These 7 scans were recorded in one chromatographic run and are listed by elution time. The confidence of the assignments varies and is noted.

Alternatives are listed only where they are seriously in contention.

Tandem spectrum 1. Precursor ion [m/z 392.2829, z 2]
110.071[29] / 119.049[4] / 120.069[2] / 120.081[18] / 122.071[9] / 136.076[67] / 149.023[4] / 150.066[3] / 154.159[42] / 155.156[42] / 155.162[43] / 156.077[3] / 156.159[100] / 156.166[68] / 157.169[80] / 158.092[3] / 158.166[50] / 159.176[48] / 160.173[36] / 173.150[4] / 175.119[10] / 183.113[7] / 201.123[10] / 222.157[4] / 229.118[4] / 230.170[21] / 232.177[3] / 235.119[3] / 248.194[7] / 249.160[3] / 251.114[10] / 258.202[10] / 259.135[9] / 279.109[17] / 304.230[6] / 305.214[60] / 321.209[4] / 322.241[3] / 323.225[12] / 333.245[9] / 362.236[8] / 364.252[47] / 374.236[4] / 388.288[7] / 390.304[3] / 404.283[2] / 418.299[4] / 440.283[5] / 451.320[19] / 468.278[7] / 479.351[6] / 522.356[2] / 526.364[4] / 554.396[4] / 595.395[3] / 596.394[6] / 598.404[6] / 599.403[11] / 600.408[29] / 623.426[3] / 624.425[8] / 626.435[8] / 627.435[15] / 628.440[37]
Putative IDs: not identified

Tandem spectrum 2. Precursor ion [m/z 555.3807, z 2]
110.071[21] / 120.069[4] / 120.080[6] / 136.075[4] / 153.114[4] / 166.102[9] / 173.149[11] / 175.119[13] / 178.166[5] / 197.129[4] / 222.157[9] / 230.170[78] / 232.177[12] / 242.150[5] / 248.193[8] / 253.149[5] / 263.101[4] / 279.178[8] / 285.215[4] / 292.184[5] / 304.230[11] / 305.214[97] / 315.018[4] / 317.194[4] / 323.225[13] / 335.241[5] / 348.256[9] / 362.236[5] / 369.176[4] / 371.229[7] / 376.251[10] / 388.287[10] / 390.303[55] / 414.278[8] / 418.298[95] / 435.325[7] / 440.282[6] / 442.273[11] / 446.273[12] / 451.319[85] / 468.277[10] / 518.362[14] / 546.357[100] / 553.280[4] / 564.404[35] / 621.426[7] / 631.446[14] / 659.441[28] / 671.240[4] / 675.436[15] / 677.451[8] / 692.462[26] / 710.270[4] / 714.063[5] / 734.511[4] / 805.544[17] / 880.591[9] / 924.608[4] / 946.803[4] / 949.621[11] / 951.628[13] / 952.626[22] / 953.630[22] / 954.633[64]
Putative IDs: unassigned

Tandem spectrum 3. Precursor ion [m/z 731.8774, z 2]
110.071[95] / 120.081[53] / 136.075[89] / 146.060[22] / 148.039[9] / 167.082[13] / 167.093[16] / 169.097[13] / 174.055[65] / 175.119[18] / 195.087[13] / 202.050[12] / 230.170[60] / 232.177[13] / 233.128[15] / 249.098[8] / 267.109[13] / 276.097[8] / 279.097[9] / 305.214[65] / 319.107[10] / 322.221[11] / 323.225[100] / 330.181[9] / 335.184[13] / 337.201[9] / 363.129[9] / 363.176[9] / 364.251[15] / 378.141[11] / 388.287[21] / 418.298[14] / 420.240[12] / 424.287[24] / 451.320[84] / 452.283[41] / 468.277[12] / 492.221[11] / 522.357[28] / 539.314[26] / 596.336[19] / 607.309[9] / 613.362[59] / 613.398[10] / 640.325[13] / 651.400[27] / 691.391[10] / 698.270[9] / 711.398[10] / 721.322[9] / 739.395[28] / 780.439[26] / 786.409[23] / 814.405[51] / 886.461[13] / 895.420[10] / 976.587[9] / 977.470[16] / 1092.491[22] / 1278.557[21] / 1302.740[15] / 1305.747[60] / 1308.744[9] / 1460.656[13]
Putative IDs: not identified

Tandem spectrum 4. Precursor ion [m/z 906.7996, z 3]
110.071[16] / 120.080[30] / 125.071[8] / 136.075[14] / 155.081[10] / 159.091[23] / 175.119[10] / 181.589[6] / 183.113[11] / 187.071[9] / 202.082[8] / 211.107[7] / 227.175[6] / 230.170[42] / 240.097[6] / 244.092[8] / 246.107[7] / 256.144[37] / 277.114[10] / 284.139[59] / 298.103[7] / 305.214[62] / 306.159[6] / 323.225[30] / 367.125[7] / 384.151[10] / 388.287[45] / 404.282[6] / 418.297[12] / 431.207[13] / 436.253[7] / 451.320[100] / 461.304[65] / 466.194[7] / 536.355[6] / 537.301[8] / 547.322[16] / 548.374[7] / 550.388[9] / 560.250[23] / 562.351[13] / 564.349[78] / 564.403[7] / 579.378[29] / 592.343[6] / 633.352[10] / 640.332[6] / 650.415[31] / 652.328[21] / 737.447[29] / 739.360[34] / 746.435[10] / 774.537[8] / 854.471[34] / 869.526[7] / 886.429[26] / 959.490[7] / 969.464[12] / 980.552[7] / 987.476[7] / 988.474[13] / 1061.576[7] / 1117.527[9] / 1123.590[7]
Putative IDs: no reliable match

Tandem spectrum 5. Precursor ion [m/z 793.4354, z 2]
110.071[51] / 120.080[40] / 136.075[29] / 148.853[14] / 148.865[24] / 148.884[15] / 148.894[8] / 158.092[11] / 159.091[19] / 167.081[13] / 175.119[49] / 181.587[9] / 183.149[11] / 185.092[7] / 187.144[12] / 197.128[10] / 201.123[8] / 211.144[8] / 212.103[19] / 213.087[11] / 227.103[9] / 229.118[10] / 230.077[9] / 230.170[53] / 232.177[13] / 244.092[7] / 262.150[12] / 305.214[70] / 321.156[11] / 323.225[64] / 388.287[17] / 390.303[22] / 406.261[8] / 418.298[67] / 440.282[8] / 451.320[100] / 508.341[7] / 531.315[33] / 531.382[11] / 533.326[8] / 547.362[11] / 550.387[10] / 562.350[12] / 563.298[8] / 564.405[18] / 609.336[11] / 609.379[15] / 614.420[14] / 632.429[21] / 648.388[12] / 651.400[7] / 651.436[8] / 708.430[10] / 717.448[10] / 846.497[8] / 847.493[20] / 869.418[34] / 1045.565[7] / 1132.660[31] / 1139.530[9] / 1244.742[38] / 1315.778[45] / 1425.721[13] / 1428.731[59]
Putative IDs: unknown

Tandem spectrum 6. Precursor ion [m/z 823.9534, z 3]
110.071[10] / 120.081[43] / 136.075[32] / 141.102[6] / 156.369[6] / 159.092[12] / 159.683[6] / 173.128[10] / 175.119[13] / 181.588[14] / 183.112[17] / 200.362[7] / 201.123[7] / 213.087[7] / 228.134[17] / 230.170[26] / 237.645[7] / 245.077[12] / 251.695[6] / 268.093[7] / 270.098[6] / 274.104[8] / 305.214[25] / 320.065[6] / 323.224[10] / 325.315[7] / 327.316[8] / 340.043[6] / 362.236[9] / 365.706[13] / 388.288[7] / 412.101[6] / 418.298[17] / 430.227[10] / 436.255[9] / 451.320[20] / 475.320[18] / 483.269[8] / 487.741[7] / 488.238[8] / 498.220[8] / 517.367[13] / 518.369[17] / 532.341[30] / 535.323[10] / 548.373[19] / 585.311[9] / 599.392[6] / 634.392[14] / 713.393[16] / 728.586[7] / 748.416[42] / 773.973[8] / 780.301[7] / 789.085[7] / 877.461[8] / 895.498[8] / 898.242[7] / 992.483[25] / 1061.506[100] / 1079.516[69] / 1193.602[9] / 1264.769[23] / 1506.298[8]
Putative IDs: unassigned

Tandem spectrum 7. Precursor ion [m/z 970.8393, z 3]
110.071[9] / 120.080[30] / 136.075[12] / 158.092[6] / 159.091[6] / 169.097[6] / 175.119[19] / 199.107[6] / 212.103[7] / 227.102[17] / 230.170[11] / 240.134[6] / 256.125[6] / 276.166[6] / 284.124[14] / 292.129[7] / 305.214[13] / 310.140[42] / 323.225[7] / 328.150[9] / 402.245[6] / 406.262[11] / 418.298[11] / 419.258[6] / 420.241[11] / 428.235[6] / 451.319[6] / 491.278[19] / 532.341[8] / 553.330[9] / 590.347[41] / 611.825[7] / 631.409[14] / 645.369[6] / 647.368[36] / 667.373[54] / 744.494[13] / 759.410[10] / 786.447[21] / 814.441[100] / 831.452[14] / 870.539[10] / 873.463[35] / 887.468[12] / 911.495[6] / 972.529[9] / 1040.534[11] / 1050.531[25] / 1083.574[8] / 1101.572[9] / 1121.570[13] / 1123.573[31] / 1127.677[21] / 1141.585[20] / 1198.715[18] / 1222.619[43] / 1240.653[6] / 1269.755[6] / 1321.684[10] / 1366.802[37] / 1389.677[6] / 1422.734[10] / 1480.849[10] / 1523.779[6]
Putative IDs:
1. [TMTpro]-TFNFPETVFTTVTAYQNQQITR (confidence 0.99)
Elemental formula: C126[13C]7H201N31[15N]2O40
Species: Mus musculus
Fragment assignments:
- y1, 175.12
- y2, 276.17
- y5, 645.37
- y6, 759.41
- y7, 887.47
- y8, 1050.53
- y9, 1121.57
- y10, 1222.62
- y11, 1321.68
- y12, 1422.73
- y13, 1523.78
- b1, 406.26
- b2, 553.33
- b3, 667.37
- b4, 814.44
- b5, 911.50
- b6, 1040.53
- b7, 1141.59
- b8, 1240.65
- y1-NH3, 158.09
- b7-H2O, 1123.57
- a4, 786.45
- internal PE-CO, 199.11
- internal PE, 227.10
- internal YQ, 292.13
- internal PET-H2O, 310.14
- internal PET, 328.15
- F immonium, 120.08
- Y immonium, 136.08
- tag ion, 305.21

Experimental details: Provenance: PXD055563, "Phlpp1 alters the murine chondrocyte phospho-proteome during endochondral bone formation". The sample is from Mus musculus. Conditions of this sample: material: chondrocytes; extract: total protein (unenriched); fraction: 07. Protease for the digest: trypsin. The spectra were recorded on Orbitrap Fusion Lumos.